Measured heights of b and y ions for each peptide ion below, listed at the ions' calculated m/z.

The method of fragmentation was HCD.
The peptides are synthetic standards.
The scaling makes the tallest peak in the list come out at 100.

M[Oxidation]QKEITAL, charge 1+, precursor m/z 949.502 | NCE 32
276.101 -> 54 (b_2)
404.196 -> 27 (b_3)
533.239 -> 100 (b_4)
646.323 -> 62 (b_5)
674.408 -> 27 (y_6)
747.371 -> 17 (b_6)
818.408 -> 17 (b_7)

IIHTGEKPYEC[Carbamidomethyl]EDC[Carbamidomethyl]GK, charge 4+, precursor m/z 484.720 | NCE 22
204.134 -> 3 (y_2)
240.100 -> 3 (y_4^2)
364.165 -> 15 (y_3)
364.234 -> 5 (b_3)
384.636 -> 12 (y_6^2)
390.205 -> 14 (b_10^3)
443.548 -> 9 (b_11^3)
479.192 -> 46 (y_4)
486.562 -> 8 (b_12^3)
520.282 -> 5 (b_9^2)
524.905 -> 6 (b_13^3)
570.568 -> 20 (y_14^3)
579.216 -> 3 (y_9^2)
584.803 -> 36 (b_10^2)
608.263 -> 100 (y_15^3)
651.346 -> 3 (b_6)
664.819 -> 27 (b_11^2)
707.784 -> 2 (y_11^2)
729.340 -> 6 (b_12^2)
736.295 -> 3 (y_12^2)
768.265 -> 14 (y_6)
786.819 -> 10 (y_13^2)

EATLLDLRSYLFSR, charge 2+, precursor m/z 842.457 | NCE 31
175.119 -> 12 (y_1)
201.087 -> 3 (b_2)
262.151 -> 2 (y_2)
302.135 -> 10 (b_3)
409.219 -> 3 (y_3)
415.219 -> 4 (b_4)
521.296 -> 100 (y_8^2)
522.303 -> 3 (y_4)
578.809 -> 5 (y_9^2)
635.351 -> 2 (y_10^2)
643.330 -> 2 (b_6)
685.367 -> 2 (y_5)
691.893 -> 3 (y_11^2)
742.417 -> 4 (y_12^2)
772.399 -> 10 (y_6)
777.936 -> 17 (y_13^2)
912.515 -> 4 (b_8)
999.547 -> 2 (b_9)
1041.584 -> 3 (y_8)
1156.611 -> 2 (y_9)
1162.610 -> 3 (b_10)
1275.694 -> 5 (b_11)
1422.763 -> 3 (b_12)
1509.795 -> 4 (b_13)

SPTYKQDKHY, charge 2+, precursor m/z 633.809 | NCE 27
185.092 -> 21 (b_2)
286.140 -> 14 (b_3)
319.140 -> 100 (y_2)
447.235 -> 36 (y_3)
541.767 -> 36 (y_8^2)
543.272 -> 71 (b_9^2)
577.298 -> 14 (b_5)
590.293 -> 29 (y_9^2)
818.416 -> 21 (y_6)
820.384 -> 57 (b_7)
948.479 -> 64 (b_8)
981.479 -> 21 (y_7)

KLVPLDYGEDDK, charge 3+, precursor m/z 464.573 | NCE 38
147.113 -> 37 (y_1)
242.186 -> 8 (b_2)
262.140 -> 77 (y_2)
341.255 -> 100 (b_3)
377.167 -> 39 (y_3)
438.307 -> 37 (b_4)
506.209 -> 16 (y_4)
551.392 -> 12 (b_5)
563.231 -> 86 (y_5)
666.419 -> 27 (b_6)
726.294 -> 31 (y_6)
841.321 -> 15 (y_7)
954.405 -> 1 (y_8)

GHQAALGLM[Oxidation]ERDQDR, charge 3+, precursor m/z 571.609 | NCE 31
175.119 -> 16 (y_1)
195.088 -> 100 (b_2)
323.146 -> 25 (b_3)
345.170 -> 3 (y_5^2)
394.183 -> 8 (b_4)
418.204 -> 12 (y_3)
465.220 -> 4 (b_5)
533.231 -> 1 (y_4)
568.262 -> 11 (y_9^2)
578.305 -> 3 (b_6)
624.804 -> 9 (y_10^2)
635.326 -> 2 (b_7)
648.312 -> 2 (b_12^2)
660.322 -> 21 (y_11^2)
695.841 -> 57 (y_12^2)
759.870 -> 79 (y_13^2)
769.854 -> 2 (b_14^2)

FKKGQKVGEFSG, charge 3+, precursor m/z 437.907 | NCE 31
163.071 -> 100 (y_2)
231.147 -> 8 (b_4^2)
276.171 -> 30 (b_2)
310.140 -> 3 (y_3)
359.224 -> 7 (b_6^2)
408.758 -> 9 (b_7^2)
437.269 -> 6 (b_8^2)
501.790 -> 45 (b_9^2)
518.775 -> 6 (y_10^2)
575.324 -> 63 (b_10^2)
582.822 -> 9 (y_11^2)
589.346 -> 8 (b_5)
618.840 -> 12 (b_11^2)
717.441 -> 5 (b_6)
816.509 -> 2 (b_7)
1002.573 -> 5 (b_9)

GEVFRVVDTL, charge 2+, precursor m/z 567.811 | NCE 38
132.102 -> 35 (y_1)
187.071 -> 45 (b_2)
233.150 -> 31 (y_2)
286.140 -> 12 (b_3)
433.208 -> 2 (b_4)
589.309 -> 42 (b_5)
688.378 -> 24 (b_6)
702.414 -> 11 (y_6)
787.446 -> 19 (b_7)
849.483 -> 40 (y_7)
902.473 -> 100 (b_8)
948.551 -> 27 (y_8)
1003.521 -> 9 (b_9)

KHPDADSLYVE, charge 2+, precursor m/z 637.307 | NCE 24
148.060 -> 31 (y_1)
247.129 -> 70 (y_2)
266.161 -> 13 (b_2)
376.172 -> 1 (b_7^2)
410.192 -> 10 (y_3)
432.714 -> 13 (b_8^2)
478.241 -> 2 (b_4)
514.246 -> 91 (b_9^2)
549.278 -> 2 (b_5)
563.780 -> 100 (b_10^2)
664.305 -> 4 (b_6)
751.337 -> 4 (b_7)
864.421 -> 36 (b_8)
1008.452 -> 11 (y_9)
1027.484 -> 94 (b_9)
1126.553 -> 18 (b_10)

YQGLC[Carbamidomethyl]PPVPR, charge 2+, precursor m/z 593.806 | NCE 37
175.119 -> 14 (y_1)
272.172 -> 18 (y_2)
283.176 -> 6 (y_5^2)
292.129 -> 24 (b_2)
349.151 -> 28 (b_3)
363.192 -> 1 (y_6^2)
371.240 -> 1 (y_3)
462.235 -> 1 (b_4)
468.293 -> 12 (y_4)
565.346 -> 76 (y_5)
725.376 -> 40 (y_6)
838.460 -> 11 (y_7)
895.482 -> 100 (y_8)
1023.540 -> 4 (y_9)